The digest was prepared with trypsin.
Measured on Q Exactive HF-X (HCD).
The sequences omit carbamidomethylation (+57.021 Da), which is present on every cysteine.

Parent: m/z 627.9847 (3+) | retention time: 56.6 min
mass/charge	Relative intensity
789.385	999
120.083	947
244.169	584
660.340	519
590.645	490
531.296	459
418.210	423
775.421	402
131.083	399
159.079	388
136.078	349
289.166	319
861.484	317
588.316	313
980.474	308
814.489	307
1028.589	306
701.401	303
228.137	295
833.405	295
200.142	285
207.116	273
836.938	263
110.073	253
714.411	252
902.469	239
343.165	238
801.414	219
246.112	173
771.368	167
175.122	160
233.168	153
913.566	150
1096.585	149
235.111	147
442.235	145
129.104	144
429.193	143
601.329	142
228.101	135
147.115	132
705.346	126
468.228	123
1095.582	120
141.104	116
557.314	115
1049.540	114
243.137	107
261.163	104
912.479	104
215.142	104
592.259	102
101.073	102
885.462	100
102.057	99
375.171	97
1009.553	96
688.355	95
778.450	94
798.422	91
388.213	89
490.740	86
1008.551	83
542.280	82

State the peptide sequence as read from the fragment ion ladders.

Precursor m/z = 627.9847, charge = 3+, neutral mass = 1880.932 Da.

For the y series, read from the C-terminus and start from water plus a proton (19.018):
y1 175.122: +156.104 = R
y2 289.166: +114.044 = N
y3 418.210: +129.044 = E
y4 531.296: +113.086 = L/I
y5 660.340: +129.044 = E
y6 789.385: +129.045 = E
y7 902.469: +113.084 = L/I
y8 1049.540: +147.071 = F
Gap between the last y ion and the whole peptide (MH+): 832.40 = a stretch of undetermined residues

b fragments, read from the N-terminus, starting with one proton (1.007):
b? 429.193: +428.186 = a stretch of undetermined residues
b? 592.259: +163.066 = Y
b? 705.346: +113.087 = L/I
b? 833.405: +128.059 = Q
b? 980.474: +147.069 = F

Result: [428.186 Da]YLQFLEELENR, incomplete where a mass is shown. L = Leu or Ile.

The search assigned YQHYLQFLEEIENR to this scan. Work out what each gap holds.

The gap of 428.186 is YQH, calculated 428.181.
Its calculated mass is 1880.906 Da, and the precursor gives 1880.932.

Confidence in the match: secure, 99%
Fragment annotation: 175.122 (y1) | 289.166 (y2) | 418.210 (y3) | 531.296 (y4) | 660.340 (y5) | 789.385 (y6) | 902.469 (y7) | 1049.540 (y8) | 429.193 (b3) | 592.259 (b4) | 705.346 (b5) | 833.405 (b6) | 980.474 (b7) | 490.740 (b7++) | 771.368 (y6-H2O) | 542.280 (int(QHYL)) | 101.073 (immonium Q) | 102.057 (immonium E) | 110.073 (immonium H) | 120.083 (immonium F) | 136.078 (immonium Y)